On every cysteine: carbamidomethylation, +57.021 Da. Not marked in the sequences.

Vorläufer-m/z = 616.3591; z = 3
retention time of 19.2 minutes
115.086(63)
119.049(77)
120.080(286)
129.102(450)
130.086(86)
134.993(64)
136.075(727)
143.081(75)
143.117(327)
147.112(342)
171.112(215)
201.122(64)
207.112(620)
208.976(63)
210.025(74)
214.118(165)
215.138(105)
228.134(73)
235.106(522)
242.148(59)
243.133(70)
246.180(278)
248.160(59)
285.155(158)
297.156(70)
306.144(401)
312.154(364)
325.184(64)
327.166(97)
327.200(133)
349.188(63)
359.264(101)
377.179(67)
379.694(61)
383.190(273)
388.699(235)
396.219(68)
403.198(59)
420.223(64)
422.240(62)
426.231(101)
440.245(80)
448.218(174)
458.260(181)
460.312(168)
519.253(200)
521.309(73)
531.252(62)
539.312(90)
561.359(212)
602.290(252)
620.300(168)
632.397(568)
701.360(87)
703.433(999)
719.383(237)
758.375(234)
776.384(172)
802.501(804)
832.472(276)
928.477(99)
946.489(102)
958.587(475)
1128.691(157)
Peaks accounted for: y_1+ +K = 147.11 | y_2+ +V = 246.18 | y_3+ +I = 359.26 | y_4+ +T = 460.31 | y_5+ +T = 561.36 | y_6+ +A = 632.40 | y_7+ +A = 703.43 | y_8+ +V = 802.50 | y_10+ +GV = 958.59 | y_12+ +GL = 1128.69 | b_2+ +YA = 235.11 | b_3+ +A = 306.14 | b_4+ +A = 377.18 | b_5+ +A = 448.22 | b_6+ +A = 519.25 | b_7+ +T = 620.30 | b_9+ +VG = 776.38 | b_11+ +LG = 946.49 | y_1-H2O+ = 129.10 | y_1-NH3+ = 130.09 | b_7-H2O+ = 602.29 | b_8-H2O+ = 701.36 | b_9-H2O+ = 758.38 | b_11-H2O+ = 928.48 | a_2+ = 207.11 | a_4+ = 349.19 | a_5+ = 420.22 | internal AA-CO = 115.09 | internal AA = 143.08 | internal GL-CO = 143.12 | internal GL = 171.11 | internal TV = 201.12 | internal AAA = 214.12 | internal TI = 215.14 | internal GLG = 228.13 | internal VAA = 242.15 | internal AAAA = 285.16 | internal VGLG = 327.20 | imm(Y) = 136.08
Best candidate: YAAAAATVGLGVVAATTIVK
Match confidence: near certain, 99%
Competing matches: none in contention
Mods: none; Molecular formula: C84H143N21O25; Calculated mass: 1846.0564 Da; Precursor mass error: -0.5 ppm; Explained intensity: 76%; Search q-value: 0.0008; Protein's organism: Dictyostelium discoideum; Measured neutral mass: 1846.055 Da; Order not fixed by the main ion series: Y1-A2

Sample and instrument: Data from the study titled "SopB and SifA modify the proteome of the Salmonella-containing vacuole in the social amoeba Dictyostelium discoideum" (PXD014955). Species listed for the study: Dictyostelium discoideum and Salmonella enterica subsp. enterica serovar Typhimurium str. 14028S. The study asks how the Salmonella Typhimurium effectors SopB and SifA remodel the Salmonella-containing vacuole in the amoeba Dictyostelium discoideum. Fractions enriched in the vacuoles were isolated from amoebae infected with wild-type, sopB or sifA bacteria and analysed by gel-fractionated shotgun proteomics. Sample conditions: fraction: gel slice 5. Protein digestion was performed with trypsin. The instrument was Q Exactive, and the fragmentation method was HCD.